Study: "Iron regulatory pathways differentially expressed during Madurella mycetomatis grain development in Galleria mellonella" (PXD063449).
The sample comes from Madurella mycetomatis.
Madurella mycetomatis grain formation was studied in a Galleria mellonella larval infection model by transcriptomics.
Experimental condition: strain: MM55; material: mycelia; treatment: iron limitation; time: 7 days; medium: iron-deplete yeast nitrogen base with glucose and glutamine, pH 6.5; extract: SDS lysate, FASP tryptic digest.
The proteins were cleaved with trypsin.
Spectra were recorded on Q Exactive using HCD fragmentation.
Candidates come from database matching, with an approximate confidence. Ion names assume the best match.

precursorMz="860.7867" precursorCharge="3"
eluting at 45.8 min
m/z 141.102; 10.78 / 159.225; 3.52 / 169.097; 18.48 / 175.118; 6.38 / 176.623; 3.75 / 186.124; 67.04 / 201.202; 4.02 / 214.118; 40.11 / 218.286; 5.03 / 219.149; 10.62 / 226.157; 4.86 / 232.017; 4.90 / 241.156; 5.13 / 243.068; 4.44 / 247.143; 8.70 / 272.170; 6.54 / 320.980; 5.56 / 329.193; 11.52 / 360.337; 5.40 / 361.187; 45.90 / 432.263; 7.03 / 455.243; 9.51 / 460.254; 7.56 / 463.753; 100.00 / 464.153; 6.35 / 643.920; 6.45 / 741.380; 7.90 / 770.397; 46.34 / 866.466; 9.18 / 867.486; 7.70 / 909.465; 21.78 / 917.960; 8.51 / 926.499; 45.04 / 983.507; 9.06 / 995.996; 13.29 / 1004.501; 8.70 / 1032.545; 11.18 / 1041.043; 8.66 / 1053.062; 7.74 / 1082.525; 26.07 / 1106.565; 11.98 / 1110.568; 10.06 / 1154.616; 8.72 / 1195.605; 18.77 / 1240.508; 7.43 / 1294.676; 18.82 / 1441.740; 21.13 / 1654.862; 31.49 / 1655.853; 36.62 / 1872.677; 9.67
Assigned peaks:
175.12  y_1 +R
329.19  y_3 +PG
926.50  y_8
463.75  y_8(2+)
1154.62  y_10 +LD
1004.50  y_18(2+)
214.12  b_2 +NV
361.19  b_3 +F
460.25  b_4 +V
1654.86  b_15
741.38  y_6-17
909.47  y_8-17
455.24  y_8-17(2+)
996.00  y_18-17(2+)
186.12  a_2
432.26  a_4
141.10  internal-PA-28
169.10  internal-PA
219.15  internal-VF-28
247.14  internal-VF
1655.85  b_15 iso1
Top candidate: NVFVIGATNRPEQLDPALC(+57.02)RPGR (90%)
Modified residues: carbamidomethylation on C19 | Share of listed intensity explained: 63% | Bond coverage: 8 of 22 | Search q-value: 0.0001 | Residues whose order the peaks leave open: N1-V2, G6-Q13, L14-D15, P16-R20, P21-G22